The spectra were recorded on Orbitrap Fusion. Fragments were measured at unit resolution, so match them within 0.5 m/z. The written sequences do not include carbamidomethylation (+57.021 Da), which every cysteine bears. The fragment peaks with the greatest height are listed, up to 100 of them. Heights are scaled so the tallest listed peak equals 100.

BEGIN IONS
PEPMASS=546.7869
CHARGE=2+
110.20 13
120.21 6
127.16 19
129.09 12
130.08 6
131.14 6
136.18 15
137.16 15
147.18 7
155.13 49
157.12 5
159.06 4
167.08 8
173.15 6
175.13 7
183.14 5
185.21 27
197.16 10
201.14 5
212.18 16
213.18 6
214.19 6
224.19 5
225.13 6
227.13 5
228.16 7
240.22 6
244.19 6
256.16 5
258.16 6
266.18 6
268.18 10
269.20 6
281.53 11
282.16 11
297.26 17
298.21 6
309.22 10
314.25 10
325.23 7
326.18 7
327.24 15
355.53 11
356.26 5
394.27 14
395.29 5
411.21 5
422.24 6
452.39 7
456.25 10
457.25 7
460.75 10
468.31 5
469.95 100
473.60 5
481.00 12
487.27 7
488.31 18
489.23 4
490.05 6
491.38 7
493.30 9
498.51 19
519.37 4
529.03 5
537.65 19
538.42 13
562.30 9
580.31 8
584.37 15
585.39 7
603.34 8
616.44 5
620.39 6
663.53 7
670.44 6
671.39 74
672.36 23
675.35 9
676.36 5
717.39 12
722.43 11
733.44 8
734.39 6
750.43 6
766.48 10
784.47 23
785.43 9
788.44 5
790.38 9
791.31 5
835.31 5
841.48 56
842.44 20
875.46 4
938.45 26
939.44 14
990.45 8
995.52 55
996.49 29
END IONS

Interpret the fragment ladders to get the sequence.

Precursor at m/z 546.7869 and 2+, hence neutral mass 1091.559 Da.

y-ion ladder, read starting at the C-terminus, from H2O plus a proton (19.018):
y ion 185.21: +166.19 = a gap of unknown composition
y ion 256.16: +70.95 = A
y ion 327.24: +71.08 = A
y ion 456.25: +129.01 = E
y ion 584.37: +128.12 = K/Q
y ion 671.39: +87.02 = S
y ion 784.47: +113.08 = L/I
y ion 841.48: +57.01 = G
y ion 938.45: +96.97 = P
y ion 995.52: +57.07 = G
Remaining mass between the last y ion and MH+: 97.05 = P

The b ladder begins at 1.007 (a proton) and is read from the N-terminus:
b2 155.13: +154.12 = a gap, perhaps G + P
b4 309.22: +154.09 = a gap, perhaps G + P
b5 422.24: +113.02 = L/I

What the steps support is PGPGLS(K/Q)EAA[166.19]; they leave the rest open. Any L could be I.

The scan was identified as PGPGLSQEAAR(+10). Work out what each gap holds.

Gap 166.19 -> R(+10) (166.109)
Whole peptide: calculated 1091.560 Da, measured 1091.559.

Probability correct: 99%
Ion assignments: y9(2+) at 469.95 | y6 at 671.39 | y8 at 841.48 | y10 at 995.52 | b2 at 155.13 | y10+i at 996.49 | y1 at 185.21 | y9 at 938.45 | y6+i at 672.36 | y7 at 784.47 | y8+i at 842.44 | y10(2+) at 498.51 | a2 at 127.16 | b2-H2O at 137.16 | y3 at 327.24 | y5 at 584.37 | a5 at 394.27 | y9+i at 939.44 | b4 at 309.22 | b8 or y7-H2O at 766.48 | y4 at 456.25 | y7+i at 785.43 | y5+i at 585.39 | b6-H2O at 491.38 | b7-NH3 at 620.39 | b5 at 422.24 | y2 at 256.16 | a3 at 224.19